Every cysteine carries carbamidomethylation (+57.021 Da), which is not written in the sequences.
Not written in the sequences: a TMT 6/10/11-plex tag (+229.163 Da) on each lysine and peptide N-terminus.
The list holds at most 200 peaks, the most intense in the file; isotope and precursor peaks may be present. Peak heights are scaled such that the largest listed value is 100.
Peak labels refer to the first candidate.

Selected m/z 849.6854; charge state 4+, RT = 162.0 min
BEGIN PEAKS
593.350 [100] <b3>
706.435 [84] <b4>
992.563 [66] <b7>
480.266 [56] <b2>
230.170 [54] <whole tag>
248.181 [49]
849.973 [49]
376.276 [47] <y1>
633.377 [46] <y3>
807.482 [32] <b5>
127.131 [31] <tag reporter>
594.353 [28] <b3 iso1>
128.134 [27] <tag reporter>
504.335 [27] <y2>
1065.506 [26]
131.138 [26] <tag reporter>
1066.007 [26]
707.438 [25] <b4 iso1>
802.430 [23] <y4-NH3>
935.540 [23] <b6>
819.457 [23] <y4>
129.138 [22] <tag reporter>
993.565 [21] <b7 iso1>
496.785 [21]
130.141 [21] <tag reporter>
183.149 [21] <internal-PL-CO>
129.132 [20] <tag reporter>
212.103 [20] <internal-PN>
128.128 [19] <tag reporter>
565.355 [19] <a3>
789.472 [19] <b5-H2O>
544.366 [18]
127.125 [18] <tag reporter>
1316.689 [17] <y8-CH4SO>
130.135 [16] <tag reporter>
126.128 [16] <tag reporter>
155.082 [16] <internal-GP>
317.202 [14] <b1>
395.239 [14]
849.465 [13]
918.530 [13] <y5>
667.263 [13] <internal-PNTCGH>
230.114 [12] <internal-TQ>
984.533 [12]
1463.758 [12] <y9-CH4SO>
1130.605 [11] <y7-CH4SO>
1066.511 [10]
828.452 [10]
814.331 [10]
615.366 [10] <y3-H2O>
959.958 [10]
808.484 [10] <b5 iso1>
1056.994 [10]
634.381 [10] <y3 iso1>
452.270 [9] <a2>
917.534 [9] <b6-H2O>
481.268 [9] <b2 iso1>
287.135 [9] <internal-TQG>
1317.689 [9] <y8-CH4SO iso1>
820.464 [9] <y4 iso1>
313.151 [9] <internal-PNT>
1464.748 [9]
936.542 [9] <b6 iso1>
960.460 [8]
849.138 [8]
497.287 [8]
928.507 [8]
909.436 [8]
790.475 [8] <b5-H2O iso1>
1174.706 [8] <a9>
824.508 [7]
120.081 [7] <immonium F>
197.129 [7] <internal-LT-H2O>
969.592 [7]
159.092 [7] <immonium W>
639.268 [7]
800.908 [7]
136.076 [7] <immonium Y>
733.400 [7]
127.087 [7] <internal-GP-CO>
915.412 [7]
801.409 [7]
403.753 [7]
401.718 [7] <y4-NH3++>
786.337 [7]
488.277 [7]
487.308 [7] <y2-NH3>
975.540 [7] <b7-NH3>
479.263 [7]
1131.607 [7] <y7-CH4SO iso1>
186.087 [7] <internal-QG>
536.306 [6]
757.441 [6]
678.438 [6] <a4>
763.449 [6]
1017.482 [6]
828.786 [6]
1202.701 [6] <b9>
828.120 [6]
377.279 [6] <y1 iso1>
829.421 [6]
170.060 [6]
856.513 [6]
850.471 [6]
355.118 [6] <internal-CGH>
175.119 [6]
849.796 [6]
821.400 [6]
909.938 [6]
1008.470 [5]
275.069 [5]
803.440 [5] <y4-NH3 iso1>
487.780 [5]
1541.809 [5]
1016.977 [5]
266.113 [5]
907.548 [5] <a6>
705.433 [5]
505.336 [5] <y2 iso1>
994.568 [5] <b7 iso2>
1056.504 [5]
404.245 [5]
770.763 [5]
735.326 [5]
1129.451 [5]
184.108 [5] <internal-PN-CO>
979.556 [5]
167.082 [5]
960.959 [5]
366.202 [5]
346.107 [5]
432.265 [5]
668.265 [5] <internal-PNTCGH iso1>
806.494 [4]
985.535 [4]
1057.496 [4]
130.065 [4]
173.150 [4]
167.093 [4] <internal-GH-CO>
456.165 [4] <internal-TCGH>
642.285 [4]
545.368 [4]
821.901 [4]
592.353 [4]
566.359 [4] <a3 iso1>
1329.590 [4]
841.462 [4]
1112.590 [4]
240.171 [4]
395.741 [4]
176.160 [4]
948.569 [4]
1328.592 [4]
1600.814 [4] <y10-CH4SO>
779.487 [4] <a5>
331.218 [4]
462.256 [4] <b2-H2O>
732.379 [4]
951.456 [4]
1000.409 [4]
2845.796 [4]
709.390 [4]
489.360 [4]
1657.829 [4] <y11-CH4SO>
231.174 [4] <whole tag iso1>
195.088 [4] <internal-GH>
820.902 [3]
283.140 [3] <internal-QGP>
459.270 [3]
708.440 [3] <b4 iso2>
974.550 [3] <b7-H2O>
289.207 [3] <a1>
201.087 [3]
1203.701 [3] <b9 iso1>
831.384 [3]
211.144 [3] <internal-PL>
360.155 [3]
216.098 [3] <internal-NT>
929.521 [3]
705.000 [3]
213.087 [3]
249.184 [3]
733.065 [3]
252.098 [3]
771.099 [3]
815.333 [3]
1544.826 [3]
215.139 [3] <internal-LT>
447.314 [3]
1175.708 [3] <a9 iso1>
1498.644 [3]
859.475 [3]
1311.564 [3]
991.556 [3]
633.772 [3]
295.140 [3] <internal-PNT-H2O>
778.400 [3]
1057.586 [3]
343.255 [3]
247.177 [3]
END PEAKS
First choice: SYILTQGPLPNTCGHFWEM(ox)VWEQK (high)
Modifications: oxidation on M19; Chemical formula: C150[13C]8H233N35[15N]2O42S2; Calculated mass: 3394.6884 Da; Intensity explained: 65%; Bonds covered: 13 of 23; From protein: Tyrosine-protein phosphatase non-receptor type 1 (PTPN1, P18031); Taxon: Homo sapiens; Precursor neutral mass: 3394.712 Da; Order taken from the database: P8-L9, P10-M19

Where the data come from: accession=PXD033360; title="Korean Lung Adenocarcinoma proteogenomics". Sample from Homo sapiens. Sample conditions: material: lung tissue; clinical group: never-smoker lung adenocarcinoma without EGFR or ALK alteration; extract: tryptic peptides, high-pH reversed-phase fraction, global proteome; fraction: 20. The peptides result from digestion with trypsin. Instrument used: Q Exactive. Fragmentation used: HCD.